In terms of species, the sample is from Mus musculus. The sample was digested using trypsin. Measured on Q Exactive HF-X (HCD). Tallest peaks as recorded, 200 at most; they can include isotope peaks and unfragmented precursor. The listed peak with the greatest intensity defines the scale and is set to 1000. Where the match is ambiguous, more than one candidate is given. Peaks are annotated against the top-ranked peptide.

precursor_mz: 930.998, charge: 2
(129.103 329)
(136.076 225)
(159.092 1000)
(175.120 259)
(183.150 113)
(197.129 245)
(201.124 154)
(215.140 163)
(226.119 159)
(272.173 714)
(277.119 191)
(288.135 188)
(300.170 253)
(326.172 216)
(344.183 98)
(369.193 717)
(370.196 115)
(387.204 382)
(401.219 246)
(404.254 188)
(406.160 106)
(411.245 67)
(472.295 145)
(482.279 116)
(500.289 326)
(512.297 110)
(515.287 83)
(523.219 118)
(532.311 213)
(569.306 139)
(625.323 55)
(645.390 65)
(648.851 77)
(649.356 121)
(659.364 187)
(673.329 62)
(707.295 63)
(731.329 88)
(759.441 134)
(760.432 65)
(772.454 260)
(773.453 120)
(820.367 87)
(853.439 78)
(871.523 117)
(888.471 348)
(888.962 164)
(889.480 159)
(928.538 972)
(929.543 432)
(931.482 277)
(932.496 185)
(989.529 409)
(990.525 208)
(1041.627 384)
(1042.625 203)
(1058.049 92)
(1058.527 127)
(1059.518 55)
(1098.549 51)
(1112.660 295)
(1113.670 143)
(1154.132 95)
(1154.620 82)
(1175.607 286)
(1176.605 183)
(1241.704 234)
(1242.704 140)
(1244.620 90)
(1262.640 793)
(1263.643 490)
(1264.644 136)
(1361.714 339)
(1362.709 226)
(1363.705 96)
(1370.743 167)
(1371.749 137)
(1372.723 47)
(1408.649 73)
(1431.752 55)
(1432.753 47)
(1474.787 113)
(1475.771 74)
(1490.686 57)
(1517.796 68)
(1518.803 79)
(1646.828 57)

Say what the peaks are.
175.120 is y1 +R; 411.245 is y3 +HV; 512.297 is y4 +T; 659.364 is y5 +F; 772.454 is y6 +I; 871.523 is y7 +V; 928.538 is y8 +G; 1041.627 is y9 +I; 1112.660 is y10 +A; 1241.704 is y11 +E; 1370.743 is y12 +E; 1517.796 is y13 +F; 1646.828 is y14 +E; 215.140 is b2 +LT; 344.183 is b3 +E; 820.367 is b7; 197.129 is b2-H2O; 326.172 is b3-H2O; 731.329 is b6-H2O; 406.160 is internal EFE; 773.453 is y6 13C; 929.543 is y8 13C; 1042.625 is y9 13C; 1113.670 is y10 13C; 1242.704 is y11 13C; 1371.749 is y12 13C; 1518.803 is y13 13C

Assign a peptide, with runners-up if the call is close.
LTEFEEAIGVIFTHVR - 99%

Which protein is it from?
Ribonuclease 3 (Drosha, Q5HZJ0), residues 1106 to 1121; number of other genes with the same peptide: 1.